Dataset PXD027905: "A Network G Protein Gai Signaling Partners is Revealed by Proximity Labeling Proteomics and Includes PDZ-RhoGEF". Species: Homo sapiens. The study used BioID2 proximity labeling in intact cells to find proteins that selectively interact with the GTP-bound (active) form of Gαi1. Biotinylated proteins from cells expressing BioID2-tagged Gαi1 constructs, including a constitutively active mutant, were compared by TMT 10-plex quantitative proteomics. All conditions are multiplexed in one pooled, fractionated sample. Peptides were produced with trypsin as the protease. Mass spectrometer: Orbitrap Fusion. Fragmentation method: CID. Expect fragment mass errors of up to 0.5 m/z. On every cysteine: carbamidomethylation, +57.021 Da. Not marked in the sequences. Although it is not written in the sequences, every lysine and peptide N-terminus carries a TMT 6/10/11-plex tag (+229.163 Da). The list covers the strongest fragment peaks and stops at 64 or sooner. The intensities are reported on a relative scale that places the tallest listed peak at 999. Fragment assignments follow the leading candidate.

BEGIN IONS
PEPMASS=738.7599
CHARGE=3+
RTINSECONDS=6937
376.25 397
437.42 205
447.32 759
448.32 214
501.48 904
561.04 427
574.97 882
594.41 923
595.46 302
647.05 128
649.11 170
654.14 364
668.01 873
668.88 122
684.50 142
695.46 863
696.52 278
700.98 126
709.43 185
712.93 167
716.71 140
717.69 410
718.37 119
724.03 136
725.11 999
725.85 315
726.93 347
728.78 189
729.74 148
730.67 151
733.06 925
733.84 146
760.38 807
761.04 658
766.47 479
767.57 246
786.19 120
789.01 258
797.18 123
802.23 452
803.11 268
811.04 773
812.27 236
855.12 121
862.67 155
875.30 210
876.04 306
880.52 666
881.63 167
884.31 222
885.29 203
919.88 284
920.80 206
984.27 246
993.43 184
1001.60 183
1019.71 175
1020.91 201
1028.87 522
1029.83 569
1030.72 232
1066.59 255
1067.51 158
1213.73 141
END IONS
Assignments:
376.25	y1+
437.42	b4++
447.32	y2+
448.32	y2+ isotope
501.48	b5++
574.97	b6++
594.41	y3+
595.46	y3+ isotope
668.01	b7++
695.46	y4+
696.52	y4+ isotope
725.11	b8++
733.06	prec-H2O+++
760.38	b9++
766.47	y5+
767.57	y5+ isotope
811.04	b10++
880.52	y6+
881.63	y6+ isotope
919.88	b12++
1001.60	b5+
1066.59	y7+
1067.51	y7+ isotope
1213.73	y8+
ID: KQSAQFWNATFAK
Certainty: firm, 99%
Formula: C95[13C]12H163N22[15N]3O25 | Precursor error: +0.6 ppm | Matched intensity: 57% | Bonds covered: 9 of 12 | Source protein: Telomere-associated protein RIF1 (RIF1, Q5UIP0) | Location: 929-941 | Organism: Homo sapiens | Measured neutral mass: 2213.258 Da | Residues the ladder does not order: K1-A4